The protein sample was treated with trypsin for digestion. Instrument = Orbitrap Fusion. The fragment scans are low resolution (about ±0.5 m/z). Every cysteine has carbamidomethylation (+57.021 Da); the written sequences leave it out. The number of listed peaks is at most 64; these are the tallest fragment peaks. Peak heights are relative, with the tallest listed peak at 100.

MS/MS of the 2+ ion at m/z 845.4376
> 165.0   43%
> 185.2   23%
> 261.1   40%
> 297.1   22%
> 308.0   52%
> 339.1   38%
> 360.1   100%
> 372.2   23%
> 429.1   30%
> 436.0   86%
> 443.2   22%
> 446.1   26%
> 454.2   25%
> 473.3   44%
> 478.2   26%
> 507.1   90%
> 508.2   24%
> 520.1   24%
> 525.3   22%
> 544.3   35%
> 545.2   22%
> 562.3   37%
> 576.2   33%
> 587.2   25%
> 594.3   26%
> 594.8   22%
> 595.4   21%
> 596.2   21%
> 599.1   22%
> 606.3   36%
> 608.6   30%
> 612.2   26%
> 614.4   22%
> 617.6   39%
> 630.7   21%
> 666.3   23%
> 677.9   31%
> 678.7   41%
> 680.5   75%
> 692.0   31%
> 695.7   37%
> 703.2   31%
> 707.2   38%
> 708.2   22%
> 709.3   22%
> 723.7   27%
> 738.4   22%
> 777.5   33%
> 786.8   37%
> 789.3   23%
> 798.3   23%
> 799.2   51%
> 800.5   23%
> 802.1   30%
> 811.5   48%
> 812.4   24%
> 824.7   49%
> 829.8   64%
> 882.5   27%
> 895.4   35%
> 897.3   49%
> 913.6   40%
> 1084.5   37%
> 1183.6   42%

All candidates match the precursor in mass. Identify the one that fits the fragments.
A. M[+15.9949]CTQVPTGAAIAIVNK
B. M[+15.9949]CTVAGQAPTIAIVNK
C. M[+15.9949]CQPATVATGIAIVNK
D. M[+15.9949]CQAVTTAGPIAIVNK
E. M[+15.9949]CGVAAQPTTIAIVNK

D, peptide M[+15.9949]CQAVTTAGPIAIVNK.

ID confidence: 99%
Identified fragments: y2 = 261.1; b2 = 308.0; y3 = 360.1; b3 = 436.0; y4 = 473.3; b4 = 507.1; b4 13C = 508.2; y5 = 544.3; b5 = 606.3; y14^2 = 692.0; b6 = 707.2; b6 13C = 708.2; y8 = 811.5; y8 13C = 812.4; y9 = 882.5; y11 = 1084.5; y12 = 1183.6